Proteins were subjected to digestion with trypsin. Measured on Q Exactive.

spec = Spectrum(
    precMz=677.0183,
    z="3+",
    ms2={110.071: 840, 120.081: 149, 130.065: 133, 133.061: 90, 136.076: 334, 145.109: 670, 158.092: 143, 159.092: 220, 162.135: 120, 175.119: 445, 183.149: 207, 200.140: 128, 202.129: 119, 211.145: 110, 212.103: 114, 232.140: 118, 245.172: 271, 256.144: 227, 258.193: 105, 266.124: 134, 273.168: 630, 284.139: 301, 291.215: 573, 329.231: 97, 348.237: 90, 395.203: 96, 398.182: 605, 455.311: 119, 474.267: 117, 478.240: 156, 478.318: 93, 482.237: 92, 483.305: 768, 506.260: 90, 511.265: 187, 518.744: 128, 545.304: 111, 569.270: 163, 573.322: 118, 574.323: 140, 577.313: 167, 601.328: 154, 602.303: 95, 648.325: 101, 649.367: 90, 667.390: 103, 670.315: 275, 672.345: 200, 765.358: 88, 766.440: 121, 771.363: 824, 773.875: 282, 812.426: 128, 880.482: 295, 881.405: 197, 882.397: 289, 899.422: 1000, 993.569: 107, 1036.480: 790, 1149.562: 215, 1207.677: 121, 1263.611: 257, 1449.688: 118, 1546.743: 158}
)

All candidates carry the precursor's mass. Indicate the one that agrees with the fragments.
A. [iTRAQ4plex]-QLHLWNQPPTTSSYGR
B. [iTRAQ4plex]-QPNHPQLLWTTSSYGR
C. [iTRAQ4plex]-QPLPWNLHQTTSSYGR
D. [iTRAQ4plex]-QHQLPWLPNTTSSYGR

Answer: C

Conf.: confident
Explained peaks:
110.071  imm H
136.076  imm Y
145.109  intact tag
158.092  y1-NH3
159.092  imm W
175.119  y1
183.149  int PL-CO
211.145  int PL
232.140  y2
245.172  a1
256.144  int PW-CO
266.124  int HQ
273.168  b1
284.139  int PW
395.203  y3
398.182  int PWN
455.311  a3
482.237  y4
483.305  b3
511.265  int LPWN
518.744  y9(2+)
569.270  y5
648.325  int PWNLH
670.315  y6
765.358  y13-NH3(2+)
766.440  b5
771.363  y7
773.875  y13(2+)
880.482  b6
881.405  y8-H2O
882.397  y8-NH3
899.422  y8
993.569  b7
1036.480  y9
1149.562  y10
1263.611  y11
1449.688  y12
1546.743  y13